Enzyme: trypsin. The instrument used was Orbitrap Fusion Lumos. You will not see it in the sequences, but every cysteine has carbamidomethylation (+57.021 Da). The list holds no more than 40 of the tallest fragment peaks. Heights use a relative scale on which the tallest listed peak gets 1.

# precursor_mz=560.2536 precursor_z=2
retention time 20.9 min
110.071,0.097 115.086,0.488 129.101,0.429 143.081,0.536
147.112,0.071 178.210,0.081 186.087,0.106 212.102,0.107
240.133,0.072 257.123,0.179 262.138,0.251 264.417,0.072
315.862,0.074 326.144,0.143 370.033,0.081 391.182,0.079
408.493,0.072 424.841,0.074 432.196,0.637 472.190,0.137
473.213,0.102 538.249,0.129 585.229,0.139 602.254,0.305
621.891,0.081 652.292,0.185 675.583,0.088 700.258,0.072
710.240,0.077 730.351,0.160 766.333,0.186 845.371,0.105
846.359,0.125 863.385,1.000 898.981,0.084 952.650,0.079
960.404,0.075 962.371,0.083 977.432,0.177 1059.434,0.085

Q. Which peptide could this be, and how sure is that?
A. AANPNNFEKD
Estimated probability: 0.99

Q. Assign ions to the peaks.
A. [(115.09, "a2"), (143.08, "b2"), (186.09, "AN internal"), (212.10, "NP internal"), (257.12, "b3"), (262.14, "y2"), (326.14, "NPN internal"), (391.18, "y3"), (432.20, "y7^2"), (473.21, "PNNF internal"), (538.25, "y4"), (602.25, "PNNFE internal"), (652.29, "y5"), (730.35, "PNNFEK internal"), (766.33, "y6"), (845.37, "y7-18"), (846.36, "y7-17"), (863.39, "y7"), (960.40, "y8-17"), (977.43, "y8")]

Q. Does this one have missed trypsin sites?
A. Total missed: 1 (after K9).

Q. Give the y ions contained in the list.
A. y2, y3, y4, y5, y6, y7 and y8.

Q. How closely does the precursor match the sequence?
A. m/z (calc) = 560.2569; error = -5.9 ppm.

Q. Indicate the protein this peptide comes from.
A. Cytochrome c assembly protein (Fjoh_2951, A5FFP0), residues 648 to 657.